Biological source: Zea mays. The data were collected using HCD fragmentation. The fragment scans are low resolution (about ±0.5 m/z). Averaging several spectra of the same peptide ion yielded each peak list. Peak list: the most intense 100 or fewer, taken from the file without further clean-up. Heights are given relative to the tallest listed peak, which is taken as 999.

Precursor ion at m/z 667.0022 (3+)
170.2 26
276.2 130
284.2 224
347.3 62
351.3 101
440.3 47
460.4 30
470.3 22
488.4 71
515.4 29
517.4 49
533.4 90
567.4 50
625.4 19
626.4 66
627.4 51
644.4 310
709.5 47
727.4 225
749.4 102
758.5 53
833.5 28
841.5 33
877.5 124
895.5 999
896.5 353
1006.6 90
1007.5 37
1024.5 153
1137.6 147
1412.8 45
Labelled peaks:
| m/z | ion |
|---|---|
| 895.5 | y(9) |
| 896.5 | y(9) 13C |
| 727.4 | y(7) |
| 284.2 | y(2) |
| 1024.5 | y(10) |
| 1137.6 | y(11) |
| 877.5 | y(9)-H2O |
| 1006.6 | y(10)-H2O |
| 567.4 | y(5)-H2O |
| 709.5 | y(7)-H2O |
| 1412.8 | y(13) |
| 833.5 | y(16)-H2O(2+) |
Assignment: AFPVTAFQLEPAAAEGDHK
Confidence in the match: 90%
Mods: none
Explained intensity: 65%
Residues whose order the peaks leave open: A1-A6, F7-Q8, P11-A12, A13-D17, H18-K19